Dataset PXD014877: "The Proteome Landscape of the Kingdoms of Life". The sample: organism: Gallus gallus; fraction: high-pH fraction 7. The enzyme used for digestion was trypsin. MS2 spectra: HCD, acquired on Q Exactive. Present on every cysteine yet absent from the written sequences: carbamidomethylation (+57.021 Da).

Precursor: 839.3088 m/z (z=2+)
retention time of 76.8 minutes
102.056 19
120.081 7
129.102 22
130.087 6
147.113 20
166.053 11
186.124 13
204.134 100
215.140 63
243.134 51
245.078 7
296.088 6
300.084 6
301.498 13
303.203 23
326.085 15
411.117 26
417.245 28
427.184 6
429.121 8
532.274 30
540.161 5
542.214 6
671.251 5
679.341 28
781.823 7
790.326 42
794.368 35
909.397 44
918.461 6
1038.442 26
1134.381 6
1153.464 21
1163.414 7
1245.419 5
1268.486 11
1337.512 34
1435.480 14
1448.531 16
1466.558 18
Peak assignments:
immonium E	102.056
immonium F	120.081
y1-H2O	129.102
y1-NH3	130.087
y1	147.113
y2-H2O	186.124
y2	204.134
a2	215.140
b2	243.134
internal-DE	245.078
y3	303.203
y4	417.245
b4-H3PO4	427.184
y5	532.274
b5-H3PO4	542.214
b6-H3PO4	671.251
y6	679.341
parent-H3PO4^2+	790.326
y7	794.368
y8	909.397
y9	1038.442
y10	1153.464
y11	1268.486
y12-H3PO4	1337.512
y12	1435.480
y13-H3PO4	1466.558
Putative peptide: IES[Phospho]DDEDDFDNVGK
Posterior probability: 0.99
Elemental formula: C65H97N16O34P
Precursor error: -3.6 ppm
Backbone bonds with an ion: 12 of 13
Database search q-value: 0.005
Protein: Remodeling and spacing factor 1 (RSF1, A0A8V0XDX9)
Organism: Gallus gallus
Residues whose order the peaks leave open: I1-E2